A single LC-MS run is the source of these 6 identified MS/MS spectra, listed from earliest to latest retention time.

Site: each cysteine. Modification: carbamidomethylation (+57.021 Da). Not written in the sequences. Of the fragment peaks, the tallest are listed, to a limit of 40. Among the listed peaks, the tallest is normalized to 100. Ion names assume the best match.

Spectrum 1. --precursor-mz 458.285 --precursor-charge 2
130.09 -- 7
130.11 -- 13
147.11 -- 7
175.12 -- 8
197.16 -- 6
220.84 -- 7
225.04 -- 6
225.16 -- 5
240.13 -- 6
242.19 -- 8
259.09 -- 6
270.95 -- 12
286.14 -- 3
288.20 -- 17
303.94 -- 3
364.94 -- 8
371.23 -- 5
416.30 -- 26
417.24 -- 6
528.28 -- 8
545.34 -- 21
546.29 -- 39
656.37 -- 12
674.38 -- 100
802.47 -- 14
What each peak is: y(5) = 674.38, y(3) = 416.30, y(4) = 545.34, y(6) = 802.47, y(5)-18 = 656.37, internal EEIR = 528.28, b(2) = 242.19, y(1) = 147.11, y(1)-17 = 130.09, internal EE = 259.09, b(3) = 371.23, b(2)-17 = 225.16
Candidates, best first:
1) LKEEIRK (0.85)

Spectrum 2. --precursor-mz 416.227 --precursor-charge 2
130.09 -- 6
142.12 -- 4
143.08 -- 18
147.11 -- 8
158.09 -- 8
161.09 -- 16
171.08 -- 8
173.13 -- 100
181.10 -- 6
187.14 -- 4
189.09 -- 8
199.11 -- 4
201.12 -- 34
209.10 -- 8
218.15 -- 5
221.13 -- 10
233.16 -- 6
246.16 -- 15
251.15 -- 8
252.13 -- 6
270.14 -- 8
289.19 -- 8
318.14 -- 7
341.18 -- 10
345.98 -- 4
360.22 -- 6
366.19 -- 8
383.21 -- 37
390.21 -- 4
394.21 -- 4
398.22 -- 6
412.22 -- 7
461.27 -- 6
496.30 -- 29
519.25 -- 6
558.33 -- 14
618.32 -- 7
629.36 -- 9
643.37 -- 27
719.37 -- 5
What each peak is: y(3) = 383.21, y(4) = 496.30, y(5) = 643.37, a(2) = 161.09, y(2) = 246.16, y(3)-17 = 366.19, b(2)-18 = 171.08, b(2) = 189.09, y(1)-17 = 158.09, b(3)-18 = 318.14, internal FLH = 398.22
Candidates, best first:
1) STFLHAR (0.98)
Organism: Equus caballus
Likely interfering peptide: SLAPTAAAK, charge 2, m/z 415.24; its peaks: y(1) = 147.11, b(2) = 201.12, y(2) = 218.15, y(3) = 289.19, y(4) = 360.22, y(5) = 461.27, y(6) = 558.33, y(7) = 629.36

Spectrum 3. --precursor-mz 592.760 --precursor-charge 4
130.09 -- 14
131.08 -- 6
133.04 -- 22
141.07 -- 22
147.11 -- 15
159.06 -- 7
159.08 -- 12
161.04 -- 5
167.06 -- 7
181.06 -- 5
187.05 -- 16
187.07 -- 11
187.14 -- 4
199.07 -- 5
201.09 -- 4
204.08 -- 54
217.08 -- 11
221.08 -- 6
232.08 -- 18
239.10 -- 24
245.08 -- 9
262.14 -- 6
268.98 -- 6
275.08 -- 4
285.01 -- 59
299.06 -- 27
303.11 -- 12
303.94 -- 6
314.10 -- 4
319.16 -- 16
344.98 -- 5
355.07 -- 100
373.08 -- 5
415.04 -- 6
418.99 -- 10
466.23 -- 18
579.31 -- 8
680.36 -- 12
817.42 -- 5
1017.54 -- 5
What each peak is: a(2) = 204.08, a(1) = 133.04, b(2) = 232.08, y(4) = 466.23, y(3) = 319.16, y(1) = 147.11, y(1)-17 = 130.09, y(6) = 680.36, b(3) = 303.11, y(5) = 579.31, y(2) = 262.14, y(7) = 817.42, y(9) = 1017.54
Candidates, best first:
1) CAADESAENCDKSLHTLFGDK (0.99)
Organism: Equus caballus

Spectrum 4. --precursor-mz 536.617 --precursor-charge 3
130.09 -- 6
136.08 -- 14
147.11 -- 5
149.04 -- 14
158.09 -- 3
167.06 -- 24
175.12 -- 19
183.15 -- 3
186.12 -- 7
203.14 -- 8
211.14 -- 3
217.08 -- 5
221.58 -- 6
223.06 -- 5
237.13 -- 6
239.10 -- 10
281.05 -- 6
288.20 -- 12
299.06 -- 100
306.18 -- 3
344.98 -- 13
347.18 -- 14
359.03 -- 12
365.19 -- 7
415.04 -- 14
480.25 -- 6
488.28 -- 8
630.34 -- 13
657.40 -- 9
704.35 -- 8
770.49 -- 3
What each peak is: y(1) = 175.12, b(3)-18 = 347.18, y(2) = 288.20, y(6) = 704.35, y(4) = 488.28, b(3) = 365.19, b(2) = 237.13, y(1)-17 = 158.09
Candidates, best first:
1) HVQPTLDLSEAELR (0.90)
Organism: Equus caballus

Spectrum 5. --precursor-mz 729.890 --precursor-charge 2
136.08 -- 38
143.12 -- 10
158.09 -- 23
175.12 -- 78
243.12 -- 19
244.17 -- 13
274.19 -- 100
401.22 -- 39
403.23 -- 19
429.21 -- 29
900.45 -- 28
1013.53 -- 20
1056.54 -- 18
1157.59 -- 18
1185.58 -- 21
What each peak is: y(2) = 274.19, y(1) = 175.12, a(4) = 401.22, b(4) = 429.21, y(8)-17 = 900.45, y(1)-17 = 158.09, b(11) = 1185.58, y(9)-17 = 1013.53, y(3) = 403.23, b(10) = 1056.54, a(11) = 1157.59
Candidates, best first:
1) [Gln->pyro-Glu]-QGFILSGVRDEVR (0.90)
Organism: Equus caballus

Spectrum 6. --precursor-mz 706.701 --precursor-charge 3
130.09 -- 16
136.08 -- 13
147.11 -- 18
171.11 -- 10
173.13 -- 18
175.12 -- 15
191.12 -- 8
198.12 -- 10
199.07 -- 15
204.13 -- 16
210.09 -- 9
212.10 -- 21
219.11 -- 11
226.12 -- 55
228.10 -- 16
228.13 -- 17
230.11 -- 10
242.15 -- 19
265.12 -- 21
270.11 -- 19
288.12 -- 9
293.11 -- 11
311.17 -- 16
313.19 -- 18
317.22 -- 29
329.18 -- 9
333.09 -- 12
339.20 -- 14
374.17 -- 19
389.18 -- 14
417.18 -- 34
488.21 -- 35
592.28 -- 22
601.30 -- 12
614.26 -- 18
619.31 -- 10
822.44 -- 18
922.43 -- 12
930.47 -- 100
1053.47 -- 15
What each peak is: y(8) = 930.47, internal PQ = 226.12, b(5)-18 = 488.21, b(4)-18 = 417.18, y(3) = 317.22, y(5) = 592.28, internal QT-18 = 212.10, b(3)-18 = 270.11, internal LQ = 242.15, internal ALQ = 313.19, internal PQICD = 614.26, y(1) = 147.11, internal QV = 228.13, y(1)-17 = 130.09, internal VQT-18 = 311.17, b(2)-18 = 199.07, internal IPQ = 339.20, internal CDG = 333.09, b(6)-18 = 601.30, internal AF = 219.11, b(6) = 619.31, internal GL = 171.11, internal PQ-28 = 198.12, internal QT = 230.11, b(3) = 288.12, internal VQT = 329.18, internal AF-28 = 191.12
Candidates, best first:
1) ESAFALQVQTIPQICDGLK (0.90)
Organism: Equus caballus

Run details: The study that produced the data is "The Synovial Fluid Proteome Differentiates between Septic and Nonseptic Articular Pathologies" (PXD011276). Biological source: Equus caballus. Sample conditions: material: synovial fluid; health: osteochondrosis; extract: ProteoMiner low-abundance protein enrichment, on-bead tryptic digest. Cleavage enzyme: trypsin. The spectra were recorded on Q Exactive.